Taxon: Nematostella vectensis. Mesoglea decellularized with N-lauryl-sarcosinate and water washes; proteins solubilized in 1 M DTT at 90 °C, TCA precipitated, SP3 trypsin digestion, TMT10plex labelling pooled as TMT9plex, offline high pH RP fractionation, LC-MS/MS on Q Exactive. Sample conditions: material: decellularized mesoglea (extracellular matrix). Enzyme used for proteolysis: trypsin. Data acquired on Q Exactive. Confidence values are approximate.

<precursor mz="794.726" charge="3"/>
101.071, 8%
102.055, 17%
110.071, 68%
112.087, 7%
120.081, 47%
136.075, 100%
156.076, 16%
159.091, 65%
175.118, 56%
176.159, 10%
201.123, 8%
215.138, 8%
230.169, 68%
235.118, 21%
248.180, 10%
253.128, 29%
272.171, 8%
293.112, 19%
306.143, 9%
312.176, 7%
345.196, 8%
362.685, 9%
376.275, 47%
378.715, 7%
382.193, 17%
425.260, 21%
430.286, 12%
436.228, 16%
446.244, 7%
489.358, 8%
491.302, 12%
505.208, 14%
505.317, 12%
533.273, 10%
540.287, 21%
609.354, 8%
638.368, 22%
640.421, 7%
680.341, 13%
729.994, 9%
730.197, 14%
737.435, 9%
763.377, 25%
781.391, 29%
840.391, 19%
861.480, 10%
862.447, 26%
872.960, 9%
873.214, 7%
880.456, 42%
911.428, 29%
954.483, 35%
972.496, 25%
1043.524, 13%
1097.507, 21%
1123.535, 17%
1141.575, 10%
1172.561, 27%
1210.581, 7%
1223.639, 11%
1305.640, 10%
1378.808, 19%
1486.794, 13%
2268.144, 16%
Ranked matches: {"[+229.1629]-TDSFTVYEIWANADDLHR": 0.99}
Elemental formula: C104[13C]4H157N26[15N]O34
Calculated monoisotopic mass: 2381.1491 Da
Backbone bonds with an ion: 14 of 17
Organism: Nematostella vectensis
Observed mass: 2381.156 Da
Peaks accounted for: 102.055: immonium E, 110.071: immonium H, 112.087: immonium R-NH3, 120.081: immonium F, 136.075: immonium Y, 159.091: immonium W, 175.118: y1, 201.123: TV internal, 230.169: intact tag, 293.112: YE internal, 312.176: y2, 425.260: y3, 446.244: b2, 533.273: b3, 540.287: y4, 680.341: b4, 763.377: b5-H2O, 781.391: b5, 840.391: y7, 862.447: b6-H2O, 880.456: b6, 911.428: y8, 1043.524: b7, 1097.507: y9, 1172.561: b8, 1210.581: y10